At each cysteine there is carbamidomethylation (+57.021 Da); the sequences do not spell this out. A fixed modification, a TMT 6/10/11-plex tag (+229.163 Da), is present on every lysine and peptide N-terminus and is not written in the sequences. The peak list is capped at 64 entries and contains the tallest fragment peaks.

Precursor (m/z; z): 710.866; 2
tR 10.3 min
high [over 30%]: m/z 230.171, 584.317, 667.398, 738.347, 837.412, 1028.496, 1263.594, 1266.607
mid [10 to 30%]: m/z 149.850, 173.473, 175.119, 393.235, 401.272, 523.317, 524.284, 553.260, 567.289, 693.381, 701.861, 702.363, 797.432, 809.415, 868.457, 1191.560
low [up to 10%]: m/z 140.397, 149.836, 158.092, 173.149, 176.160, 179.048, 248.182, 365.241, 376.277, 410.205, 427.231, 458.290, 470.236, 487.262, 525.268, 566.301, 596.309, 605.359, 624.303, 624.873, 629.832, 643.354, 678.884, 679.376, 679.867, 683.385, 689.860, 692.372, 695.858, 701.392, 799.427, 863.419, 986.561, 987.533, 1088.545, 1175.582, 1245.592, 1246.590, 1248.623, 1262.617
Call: YCANVPPGSAR (0.99)
Modifications: only the fixed ones
Matched intensity: 53%
Bonds covered: 9 of 10
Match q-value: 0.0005
Organism: Chlamydomonas reinhardtii
Neutral mass: 1419.717 Da
Residues whose order the peaks leave open: P7-G8
Interpreted peaks:
158.092,y1-NH3
175.119,y1
230.171,intact tag
365.241,a1
393.235,b1
410.205,int(PPGSA)
470.236,y5-NH3
487.262,y5
525.268,a2
553.260,b2
566.301,y6-H2O
567.289,y6-NH3
584.317,y6
596.309,a3
624.303,b3
683.385,y7
701.861,precursor-H2O^2
702.363,precursor-NH3^2
738.347,b4
797.432,y8
809.415,a5
837.412,b5
868.457,y9
1028.496,y10
1088.545,b8
1175.582,b9

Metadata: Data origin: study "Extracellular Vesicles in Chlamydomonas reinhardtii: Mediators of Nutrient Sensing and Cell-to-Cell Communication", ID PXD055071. The sample originates from Chlamydomonas reinhardtii. Recorded for this sample: material: extracellular vesicles from culture medium. Protein digestion was performed with trypsin. Spectra from Orbitrap Fusion, fragmentation method HCD.